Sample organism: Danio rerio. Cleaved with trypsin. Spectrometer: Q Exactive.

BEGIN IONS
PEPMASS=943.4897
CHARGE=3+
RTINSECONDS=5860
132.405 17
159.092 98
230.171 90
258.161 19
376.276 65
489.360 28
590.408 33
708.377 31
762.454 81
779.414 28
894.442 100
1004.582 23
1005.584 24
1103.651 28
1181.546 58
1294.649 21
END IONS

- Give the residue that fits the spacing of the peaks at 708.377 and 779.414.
  The residue matching the gap of 71.037 is alanine (A), residue mass 71.037.

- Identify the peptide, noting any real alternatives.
  [TMT6plex]-DYSLADGTELTGSWVIEGDTLK[TMT6plex] (confidence 99%)

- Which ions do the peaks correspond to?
  159.09: immonium W
230.17: whole tag
376.28: y1
489.36: y2
590.41: y3
708.38: b4
762.45: y5
779.41: b5
894.44: b6
1004.58: y7
1005.58: y7 iso1
1103.65: y8
1181.55: b9

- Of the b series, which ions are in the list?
  b4, b5, b6 and b9.

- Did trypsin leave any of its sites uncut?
  Count: 0.

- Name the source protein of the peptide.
  Fatty acid-binding protein, intestinal (fabp2, Q8AX65), residues 70 to 91.